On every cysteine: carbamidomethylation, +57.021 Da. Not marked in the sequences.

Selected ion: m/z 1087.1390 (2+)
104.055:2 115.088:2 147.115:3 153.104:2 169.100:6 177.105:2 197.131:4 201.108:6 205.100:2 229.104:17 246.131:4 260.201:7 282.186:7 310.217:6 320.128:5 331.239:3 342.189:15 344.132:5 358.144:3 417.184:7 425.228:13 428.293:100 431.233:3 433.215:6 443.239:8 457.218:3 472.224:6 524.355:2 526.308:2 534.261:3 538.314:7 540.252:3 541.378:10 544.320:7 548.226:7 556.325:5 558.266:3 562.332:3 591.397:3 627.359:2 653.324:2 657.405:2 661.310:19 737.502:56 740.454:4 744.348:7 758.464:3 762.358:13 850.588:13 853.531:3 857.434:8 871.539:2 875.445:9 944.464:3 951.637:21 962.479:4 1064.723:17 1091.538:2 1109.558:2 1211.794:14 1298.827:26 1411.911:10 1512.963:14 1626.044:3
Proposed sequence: GFDPMLTLSFLTLPVIPALK
Confidence in the match: confident, 99%
Competing matches: none
Formula: C105H169N21O26S | Error: +16.8 ppm | Backbone bonds with an ion: 17 of 19 | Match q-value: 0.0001 | Residues the ladder does not order: G1-F2, P14-V15
Assignments: 104.06 = M immonium | 147.12 = y1 | 169.10 = internal PA | 177.11 = a2 | 197.13 = internal PV | 201.11 = internal PM-CO | 205.10 = b2 | 229.10 = internal PM | 260.20 = y2 | 282.19 = internal IPA | 310.22 = internal LPV | 320.13 = b3 | 331.24 = y3 | 342.19 = internal PML | 344.13 = internal DPM | 417.18 = b4 | 428.29 = y4 | 443.24 = internal PMLT | 457.22 = internal DPML | 524.36 = y5-NH3 | 541.38 = y5 | 548.23 = b5 | 556.33 = internal PMLTL | 591.40 = internal PVIPAL | 661.31 = b6 | 737.50 = y7 | 744.35 = b7-H2O | 762.36 = b7 | 850.59 = y8 | 857.43 = b8-H2O | 875.45 = b8 | 944.46 = b9-H2O | 951.64 = y9 | 962.48 = b9 | 1064.72 = y10 | 1091.54 = b10-H2O | 1109.56 = b10 | 1211.79 = y11 | 1298.83 = y12 | 1411.91 = y13 | 1512.96 = y14 | 1626.04 = y15

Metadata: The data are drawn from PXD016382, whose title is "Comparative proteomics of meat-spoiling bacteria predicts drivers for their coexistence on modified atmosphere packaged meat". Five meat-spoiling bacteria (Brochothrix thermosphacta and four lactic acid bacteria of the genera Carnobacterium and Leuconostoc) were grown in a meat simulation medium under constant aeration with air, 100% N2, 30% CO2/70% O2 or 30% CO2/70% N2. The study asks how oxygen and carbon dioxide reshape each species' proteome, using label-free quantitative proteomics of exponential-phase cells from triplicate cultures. Sample conditions: material: bacterial cells; medium: meat simulation medium; time: exponential growth phase. Enzymatic digestion was performed using trypsin. Spectra were recorded on Q Exactive HF-X using HCD fragmentation.